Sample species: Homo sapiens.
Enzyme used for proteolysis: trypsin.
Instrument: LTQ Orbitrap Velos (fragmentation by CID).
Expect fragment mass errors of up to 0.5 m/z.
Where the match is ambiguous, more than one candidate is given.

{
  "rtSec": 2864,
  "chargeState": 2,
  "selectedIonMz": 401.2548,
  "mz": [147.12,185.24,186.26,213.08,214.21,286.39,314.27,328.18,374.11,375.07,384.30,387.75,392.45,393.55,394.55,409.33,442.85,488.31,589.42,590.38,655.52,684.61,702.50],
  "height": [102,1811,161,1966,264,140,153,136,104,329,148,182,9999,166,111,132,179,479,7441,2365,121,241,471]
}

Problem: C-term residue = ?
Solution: K = lysine.

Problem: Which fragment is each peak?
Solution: 147.12 = y1 +K | 375.07 = y3 +LD | 488.31 = y4 +L | 589.42 = y5 +T | 702.50 = y6 +L | 213.08 = b2 +VL | 684.61 = y6-H2O | 409.33 = b4-H2O | 185.24 = a2 | 392.45 = precursor-H2O^2+ | 590.38 = y5 13C

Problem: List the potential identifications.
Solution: VLTLLDK, 99%

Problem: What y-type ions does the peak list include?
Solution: y1, y3, y4, y5 and y6.

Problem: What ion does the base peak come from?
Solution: You are looking at precursor-H2O^2+ at m/z 392.45, which corresponds to the whole peptide after loss of water.